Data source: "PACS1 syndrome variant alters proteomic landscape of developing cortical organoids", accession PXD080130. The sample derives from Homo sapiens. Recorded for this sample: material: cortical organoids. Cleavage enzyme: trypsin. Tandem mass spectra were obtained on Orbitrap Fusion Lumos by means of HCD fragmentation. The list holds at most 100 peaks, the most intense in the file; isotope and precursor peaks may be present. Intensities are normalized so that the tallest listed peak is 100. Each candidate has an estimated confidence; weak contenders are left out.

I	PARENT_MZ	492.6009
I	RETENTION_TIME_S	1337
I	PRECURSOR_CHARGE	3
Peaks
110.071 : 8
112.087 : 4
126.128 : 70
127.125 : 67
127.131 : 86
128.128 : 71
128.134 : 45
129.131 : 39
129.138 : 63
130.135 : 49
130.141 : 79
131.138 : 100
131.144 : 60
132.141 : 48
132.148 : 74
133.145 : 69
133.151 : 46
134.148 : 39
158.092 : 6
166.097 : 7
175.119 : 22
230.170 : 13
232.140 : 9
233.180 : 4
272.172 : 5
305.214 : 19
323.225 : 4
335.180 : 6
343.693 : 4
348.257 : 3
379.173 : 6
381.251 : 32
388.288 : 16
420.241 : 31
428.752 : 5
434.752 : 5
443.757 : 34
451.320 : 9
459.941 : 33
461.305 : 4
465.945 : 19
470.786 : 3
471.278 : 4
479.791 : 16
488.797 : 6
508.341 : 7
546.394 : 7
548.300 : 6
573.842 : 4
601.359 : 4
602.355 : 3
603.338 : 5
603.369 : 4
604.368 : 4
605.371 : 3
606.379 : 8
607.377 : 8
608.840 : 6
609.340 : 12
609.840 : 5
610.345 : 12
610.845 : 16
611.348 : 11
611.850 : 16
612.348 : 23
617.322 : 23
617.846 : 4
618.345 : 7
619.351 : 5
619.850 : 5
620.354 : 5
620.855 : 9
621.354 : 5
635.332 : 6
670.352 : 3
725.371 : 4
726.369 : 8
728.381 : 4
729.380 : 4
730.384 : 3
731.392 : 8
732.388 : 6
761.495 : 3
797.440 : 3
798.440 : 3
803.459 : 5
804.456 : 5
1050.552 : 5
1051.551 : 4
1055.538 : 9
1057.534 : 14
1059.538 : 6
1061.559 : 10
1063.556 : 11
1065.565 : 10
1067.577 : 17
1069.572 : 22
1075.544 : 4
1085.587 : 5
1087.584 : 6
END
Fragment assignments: y1 +R (175.119), y2 +G (232.140), y4 +PK(tmtpro) (761.495), y4^2+ (381.251), b1 +(tmtpro)-D (420.241), b2 +Q (548.300), y1-17 (158.092), y6-98^2+ (479.791), b3-98 (617.322), b5-98^2+ (573.842), b6-98^2+ (602.355), parent-98^3+ (459.941), imm. R-17 (112.087), intact tag (305.214), tag reporter (126.128), tag reporter (127.125), tag reporter (127.131), tag reporter (128.128), tag reporter (128.134), tag reporter (129.131), tag reporter (129.138), tag reporter (130.135), tag reporter (130.141), tag reporter (131.138), tag reporter (131.144), tag reporter (132.141), tag reporter (132.148), tag reporter (133.145), tag reporter (133.151), tag reporter (134.148)
Peptide call: (tmtpro)-DQS(ph)PK(tmtpro)GR
Confidence: confident, 99%
Chemical formula: C47[13C]14H105N14[15N]4O21P | Theoretical neutral mass: 1474.7790 Da | Precursor error: +1.2 ppm | Explained intensity: 69% | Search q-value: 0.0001 | From protein: Phostensin (PPP1R18, Q6NYC8) | Residues the ladder does not order: P4-K5